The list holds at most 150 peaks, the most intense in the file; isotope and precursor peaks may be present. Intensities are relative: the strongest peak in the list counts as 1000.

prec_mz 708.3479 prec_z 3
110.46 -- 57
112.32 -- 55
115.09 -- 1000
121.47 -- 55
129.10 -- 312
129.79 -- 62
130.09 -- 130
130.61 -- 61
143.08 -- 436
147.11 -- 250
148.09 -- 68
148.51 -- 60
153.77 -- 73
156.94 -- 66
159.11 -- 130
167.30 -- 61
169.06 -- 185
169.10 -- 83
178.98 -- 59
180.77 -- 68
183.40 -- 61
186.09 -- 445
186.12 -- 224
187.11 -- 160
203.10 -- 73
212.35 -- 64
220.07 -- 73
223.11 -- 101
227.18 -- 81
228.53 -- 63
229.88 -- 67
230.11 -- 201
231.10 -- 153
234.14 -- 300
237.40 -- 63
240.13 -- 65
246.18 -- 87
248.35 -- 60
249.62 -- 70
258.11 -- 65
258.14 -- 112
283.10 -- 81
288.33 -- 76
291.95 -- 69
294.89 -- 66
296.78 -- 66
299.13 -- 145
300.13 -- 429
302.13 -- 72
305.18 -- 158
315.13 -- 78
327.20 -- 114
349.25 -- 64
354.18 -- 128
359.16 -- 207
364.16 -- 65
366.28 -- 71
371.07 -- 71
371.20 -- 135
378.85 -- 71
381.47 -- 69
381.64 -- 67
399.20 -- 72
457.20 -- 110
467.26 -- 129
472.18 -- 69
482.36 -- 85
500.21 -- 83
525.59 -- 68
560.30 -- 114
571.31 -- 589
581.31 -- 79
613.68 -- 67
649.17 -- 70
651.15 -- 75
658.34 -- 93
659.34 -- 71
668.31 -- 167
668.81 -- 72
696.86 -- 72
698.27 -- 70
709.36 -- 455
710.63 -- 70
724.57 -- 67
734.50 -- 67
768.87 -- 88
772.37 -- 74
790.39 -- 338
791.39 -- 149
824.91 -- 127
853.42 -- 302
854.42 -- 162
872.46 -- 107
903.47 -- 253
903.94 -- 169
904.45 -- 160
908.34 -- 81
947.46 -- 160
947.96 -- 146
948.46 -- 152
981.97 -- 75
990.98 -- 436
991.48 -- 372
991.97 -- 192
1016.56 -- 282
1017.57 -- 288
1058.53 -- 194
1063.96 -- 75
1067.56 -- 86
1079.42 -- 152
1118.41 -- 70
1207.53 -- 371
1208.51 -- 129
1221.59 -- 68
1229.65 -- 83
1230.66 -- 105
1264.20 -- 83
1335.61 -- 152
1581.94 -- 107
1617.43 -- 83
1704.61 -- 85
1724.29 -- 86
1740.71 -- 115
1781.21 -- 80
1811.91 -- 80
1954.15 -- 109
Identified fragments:
a1+ 115.09
y1-H2O+ 129.10
y1-NH3+ 130.09
b1+ 143.08
y1+ 147.11
b2+ 230.11
y2+ 234.14
internal GLS-H2O 240.13
internal GLS 258.14
b3-H2O+ 299.13
y3+ 305.18
b5-H2O+ 457.20
y11++ 668.31
y11++ iso1 668.81
b14-NH3++ 772.37
y14++ 824.91
y15++ 853.42
y16++ 903.94
y17++ 947.46
y17++ iso1 947.96
y17++ iso2 948.46
y18-H2O++ 981.97
y18++ 990.98
y18++ iso1 991.48
y9+ 1079.42
y10+ 1207.53
y11+ 1335.61
Sequence: [Carbamyl]-VSSTGLSLKKEEEEEEASK
Assignment confidence: 0.99
Alternative assignments: none close
Mods: carbamylation on the N-terminus
Monoisotopic mass: 2122.0277 Da
Bonds covered: 11 of 18
Organism: Homo sapiens
Observed mass: 2122.022 Da

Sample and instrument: Source organism: Homo sapiens. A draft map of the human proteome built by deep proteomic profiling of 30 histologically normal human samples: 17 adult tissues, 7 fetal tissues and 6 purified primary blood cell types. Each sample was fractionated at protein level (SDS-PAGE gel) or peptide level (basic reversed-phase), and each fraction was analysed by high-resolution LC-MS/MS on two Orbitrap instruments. Sample conditions: clinical group: histologically normal; time: adult; material: spinal cord; extract: basic reversed-phase peptide fractionation; method: basic reversed-phase fractionation, LTQ Orbitrap Elite; fraction: 23. Digestion enzyme: trypsin. Tandem mass spectra were obtained by HCD.